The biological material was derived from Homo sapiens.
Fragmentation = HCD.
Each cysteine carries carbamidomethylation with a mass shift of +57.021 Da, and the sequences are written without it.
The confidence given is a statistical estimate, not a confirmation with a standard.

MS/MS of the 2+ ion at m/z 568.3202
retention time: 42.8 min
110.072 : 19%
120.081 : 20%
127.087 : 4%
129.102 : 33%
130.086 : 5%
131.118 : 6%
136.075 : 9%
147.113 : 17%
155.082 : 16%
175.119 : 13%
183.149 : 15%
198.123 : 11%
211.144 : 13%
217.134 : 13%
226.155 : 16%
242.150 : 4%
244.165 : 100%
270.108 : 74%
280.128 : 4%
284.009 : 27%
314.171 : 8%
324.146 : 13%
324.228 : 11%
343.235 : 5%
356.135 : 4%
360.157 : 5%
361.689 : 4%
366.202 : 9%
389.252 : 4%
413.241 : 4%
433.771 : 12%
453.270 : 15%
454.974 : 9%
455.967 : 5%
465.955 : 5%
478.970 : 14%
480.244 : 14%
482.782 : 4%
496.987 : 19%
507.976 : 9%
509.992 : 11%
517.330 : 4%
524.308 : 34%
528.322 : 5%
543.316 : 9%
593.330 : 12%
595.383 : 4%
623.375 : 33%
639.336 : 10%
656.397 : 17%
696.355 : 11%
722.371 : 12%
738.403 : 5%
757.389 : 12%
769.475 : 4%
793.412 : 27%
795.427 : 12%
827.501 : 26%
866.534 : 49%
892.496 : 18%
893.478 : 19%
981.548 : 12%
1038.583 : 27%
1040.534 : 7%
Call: PGDPLLEAVPK
Confidence: 0.99
Other candidates: none
Theoretical neutral mass: 1134.6285 Da
Precursor error: -2.3 ppm
Intensity explained: 60%
Bond coverage: 10 of 10
Source protein: Hsp90 co-chaperone Cdc37 (CDC37, Q16543)
Protein positions: 359-369
Taxon: Homo sapiens
Order taken from the database: none
Assignments:
110.072 : 19% [unknown]
120.081 : 20% [unknown]
127.087 : 4% [a2]
129.102 : 33% [y1-18]
130.086 : 5% [y1-17]
131.118 : 6% [unknown]
136.075 : 9% [unknown]
147.113 : 17% [y1]
155.082 : 16% [b2]
175.119 : 13% [unknown]
183.149 : 15% [PL-28 internal]
198.123 : 11% [unknown]
211.144 : 13% [PL internal]
217.134 : 13% [unknown]
226.155 : 16% [y2-18]
242.150 : 4% [unknown]
244.165 : 100% [y2]
270.108 : 74% [b3]
280.128 : 4% [unknown]
284.009 : 27% [unknown]
314.171 : 8% [LEA internal]
324.146 : 13% [unknown]
324.228 : 11% [PLL internal]
343.235 : 5% [y3]
356.135 : 4% [unknown]
360.157 : 5% [unknown]
361.689 : 4% [unknown]
366.202 : 9% [unknown]
389.252 : 4% [unknown]
413.241 : 4% [LEAV internal]
433.771 : 12% [y8^2+]
453.270 : 15% [PLLE internal]
454.974 : 9% [unknown]
455.967 : 5% [unknown]
465.955 : 5% [unknown]
478.970 : 14% [unknown]
480.244 : 14% [b5]
482.782 : 4% [unknown]
496.987 : 19% [unknown]
507.976 : 9% [unknown]
509.992 : 11% [unknown]
517.330 : 4% [unknown]
524.308 : 34% [PLLEA internal]
528.322 : 5% [unknown]
543.316 : 9% [y5]
593.330 : 12% [b6]
595.383 : 4% [unknown]
623.375 : 33% [PLLEAV internal]
639.336 : 10% [unknown]
656.397 : 17% [y6]
696.355 : 11% [unknown]
722.371 : 12% [b7]
738.403 : 5% [unknown]
757.389 : 12% [unknown]
769.475 : 4% [y7]
793.412 : 27% [b8]
795.427 : 12% [unknown]
827.501 : 26% [unknown]
866.534 : 49% [y8]
892.496 : 18% [unknown]
893.478 : 19% [unknown]
981.548 : 12% [unknown]
1038.583 : 27% [y10]
1040.534 : 7% [unknown]
Likely co-fragmented peptide: PFDLFENKK/2 at m/z 569.30, with 360.157: b3; 389.252: y3; 893.478: y7; 1040.534: y8